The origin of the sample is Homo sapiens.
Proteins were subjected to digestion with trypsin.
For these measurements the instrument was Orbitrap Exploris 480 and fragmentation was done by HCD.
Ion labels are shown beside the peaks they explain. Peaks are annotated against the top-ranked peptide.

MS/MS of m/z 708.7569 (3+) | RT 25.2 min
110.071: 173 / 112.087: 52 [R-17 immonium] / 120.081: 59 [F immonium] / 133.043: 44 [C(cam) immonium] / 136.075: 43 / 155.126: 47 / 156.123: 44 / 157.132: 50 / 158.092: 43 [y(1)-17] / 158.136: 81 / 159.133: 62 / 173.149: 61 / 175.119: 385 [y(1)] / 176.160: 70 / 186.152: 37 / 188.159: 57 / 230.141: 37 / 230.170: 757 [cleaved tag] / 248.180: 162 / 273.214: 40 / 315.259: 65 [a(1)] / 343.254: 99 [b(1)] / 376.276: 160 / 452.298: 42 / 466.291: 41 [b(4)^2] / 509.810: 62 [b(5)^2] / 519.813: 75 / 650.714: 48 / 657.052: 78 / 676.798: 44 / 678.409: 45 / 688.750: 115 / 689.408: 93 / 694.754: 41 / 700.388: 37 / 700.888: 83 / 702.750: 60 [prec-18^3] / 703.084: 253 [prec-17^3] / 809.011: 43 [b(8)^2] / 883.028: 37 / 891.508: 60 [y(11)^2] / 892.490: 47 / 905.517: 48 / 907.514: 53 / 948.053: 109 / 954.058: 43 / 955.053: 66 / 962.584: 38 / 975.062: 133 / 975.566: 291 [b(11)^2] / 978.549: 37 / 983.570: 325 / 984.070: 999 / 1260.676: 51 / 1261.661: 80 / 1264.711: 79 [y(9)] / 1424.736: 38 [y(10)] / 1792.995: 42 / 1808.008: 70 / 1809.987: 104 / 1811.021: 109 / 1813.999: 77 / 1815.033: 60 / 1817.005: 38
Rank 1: (+229.16)-LK(+229.16)C(+57.02)ASLQK(+229.16)FGER
Match confidence: near certain, 99%
Lower-ranked matches: -
PTMs: a TMT 6/10/11-plex tag on the N-terminus, a TMT 6/10/11-plex tag on K2, carbamidomethylation on C3 and a TMT 6/10/11-plex tag on K8 | Formula: C86[13C]12H165N22[15N]3O24S | Monoisotopic mass: 2123.2494 Da | Precursor mass error: -0.2 ppm | Explained intensity: 36% | Bond coverage: 7 of 11 | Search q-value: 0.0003 | Organism: Homo sapiens | Residues the ladder does not order: L6-K8, F9-E11